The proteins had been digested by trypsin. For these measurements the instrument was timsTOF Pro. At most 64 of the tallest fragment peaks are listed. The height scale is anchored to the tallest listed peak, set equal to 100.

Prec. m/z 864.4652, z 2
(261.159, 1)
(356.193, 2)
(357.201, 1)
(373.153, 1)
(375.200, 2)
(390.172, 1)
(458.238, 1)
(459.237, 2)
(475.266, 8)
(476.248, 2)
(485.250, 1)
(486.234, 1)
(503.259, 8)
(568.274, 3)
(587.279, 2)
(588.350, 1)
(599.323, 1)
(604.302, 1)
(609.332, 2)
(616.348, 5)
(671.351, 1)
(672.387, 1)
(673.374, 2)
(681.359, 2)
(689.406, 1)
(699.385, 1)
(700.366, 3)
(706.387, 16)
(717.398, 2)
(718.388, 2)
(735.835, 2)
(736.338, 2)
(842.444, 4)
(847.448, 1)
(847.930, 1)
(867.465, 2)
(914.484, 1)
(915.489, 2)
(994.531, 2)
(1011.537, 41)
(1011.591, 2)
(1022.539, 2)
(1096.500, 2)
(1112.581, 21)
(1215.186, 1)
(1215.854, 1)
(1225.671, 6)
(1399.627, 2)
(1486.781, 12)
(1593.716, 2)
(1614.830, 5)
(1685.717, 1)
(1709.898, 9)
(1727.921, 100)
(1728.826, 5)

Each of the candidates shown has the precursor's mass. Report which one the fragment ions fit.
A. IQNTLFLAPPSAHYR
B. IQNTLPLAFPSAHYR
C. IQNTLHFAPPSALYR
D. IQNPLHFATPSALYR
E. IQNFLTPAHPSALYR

Result: E, IQNFLTPAHPSALYR. A count of matched b and y ions gives 5 for A, 3 for B, 6 for C, 6 for D and 13 for E.

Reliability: 99%
Marked peaks:
mz,ion
609.33,y5
706.39,y6
914.48,y8
1011.54,y9
1112.58,y10
1225.67,y11
1486.78,y13
1614.83,y14
356.19,b3
503.26,b4
616.35,b5
717.40,b6
1022.54,b9
485.25,b4-H2O
486.23,b4-NH3
599.32,b5-NH3
699.39,b6-H2O
700.37,b6-NH3
867.47,b8-H2O
475.27,a4
588.35,a5
1727.92,parent
261.16,int FL
375.20,int NFL
476.25,int NFLT